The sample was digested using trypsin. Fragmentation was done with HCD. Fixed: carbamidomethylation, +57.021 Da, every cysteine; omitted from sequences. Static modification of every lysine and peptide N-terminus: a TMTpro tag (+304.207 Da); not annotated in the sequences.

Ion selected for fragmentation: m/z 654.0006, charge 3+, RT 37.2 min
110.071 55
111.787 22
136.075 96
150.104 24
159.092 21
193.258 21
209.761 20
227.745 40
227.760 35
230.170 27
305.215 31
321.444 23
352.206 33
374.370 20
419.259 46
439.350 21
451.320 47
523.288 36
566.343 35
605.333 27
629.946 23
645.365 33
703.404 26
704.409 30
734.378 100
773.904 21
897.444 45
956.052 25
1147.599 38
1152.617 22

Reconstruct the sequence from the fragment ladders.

Given a precursor m/z of 654.0006 and a charge of 3+, the neutral mass equals 1958.980 Da.

y ladder (C-terminus first), start = water + proton (19.018):
y1 451.320: +432.302 = K(+304.21)
y2 566.343: +115.023 = D
y3 703.404: +137.061 = H
Remainder from the last y ion to MH+: 1256.58 = unidentified residues

Here is the b series, read from the N-terminus and starting from a proton (1.007):
b1 419.259: +418.252 = N with the terminal +304.21
b2 605.333: +186.074 = W
b3 734.378: +129.045 = E
b4 897.444: +163.066 = Y

The complement of y 703.404 lies 360.15 from b 897.444: unidentified residues

Sequence with mass gaps: NWEY<gap 360.15>HDK.

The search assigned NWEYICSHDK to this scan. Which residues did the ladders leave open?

Gap 360.15 -> IC(cam)S (360.147)
Total: 1958.981 Da calculated, 1958.980 Da from the precursor.

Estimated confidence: near certain, 99%
Peak assignments: 110.071 [immonium H]; 136.075 [immonium Y]; 159.092 [immonium W]; 305.215 [tag ion]; 352.206 [y3++]; 419.259 [b1]; 451.320 [y1]; 566.343 [y2]; 605.333 [b2]; 703.404 [y3]; 734.378 [b3]; 897.444 [b4]